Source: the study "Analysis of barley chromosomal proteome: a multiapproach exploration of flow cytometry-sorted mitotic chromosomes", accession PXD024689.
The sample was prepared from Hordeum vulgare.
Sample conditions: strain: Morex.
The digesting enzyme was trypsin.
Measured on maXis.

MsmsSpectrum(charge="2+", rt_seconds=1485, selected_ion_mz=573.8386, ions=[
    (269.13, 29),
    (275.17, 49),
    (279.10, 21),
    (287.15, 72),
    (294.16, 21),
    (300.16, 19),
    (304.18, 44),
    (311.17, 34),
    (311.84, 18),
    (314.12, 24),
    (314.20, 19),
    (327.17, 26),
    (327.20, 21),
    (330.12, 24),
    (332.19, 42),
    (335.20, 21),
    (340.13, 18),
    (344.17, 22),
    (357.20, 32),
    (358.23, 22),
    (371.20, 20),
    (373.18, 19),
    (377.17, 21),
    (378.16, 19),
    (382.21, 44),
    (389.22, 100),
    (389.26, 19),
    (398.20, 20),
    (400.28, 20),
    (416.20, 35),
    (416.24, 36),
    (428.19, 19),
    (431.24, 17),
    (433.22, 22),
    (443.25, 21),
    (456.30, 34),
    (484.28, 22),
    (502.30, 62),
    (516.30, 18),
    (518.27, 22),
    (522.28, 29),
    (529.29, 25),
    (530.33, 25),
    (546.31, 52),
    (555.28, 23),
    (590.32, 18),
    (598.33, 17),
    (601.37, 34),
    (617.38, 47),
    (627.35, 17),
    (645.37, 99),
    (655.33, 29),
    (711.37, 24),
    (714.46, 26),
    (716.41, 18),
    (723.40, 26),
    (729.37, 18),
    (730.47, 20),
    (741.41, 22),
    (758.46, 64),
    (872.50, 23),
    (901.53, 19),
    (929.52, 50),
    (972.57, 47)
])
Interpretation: FRELVLGGGAK (confident, 99%)
Chemical formula: C52H87N15O14
Error: +6.1 ppm
Intensity explained: 46%
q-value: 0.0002
Organism: Hordeum vulgare
Precursor neutral mass: 1145.663 Da
Peak identities: y3 = 275.17, b2-NH3 = 287.15, b2 = 304.18, y4 = 332.19, y5 = 389.22, b3-NH3 = 416.20, b3 = 433.22, y6 = 502.30, b4-NH3 = 529.29, b4 = 546.31, y7 = 601.37, a5 = 617.38, b5 = 645.37, y8 = 714.46, a6 = 730.47, b6 = 758.46, b8 = 872.50, a9 = 901.53, b9 = 929.52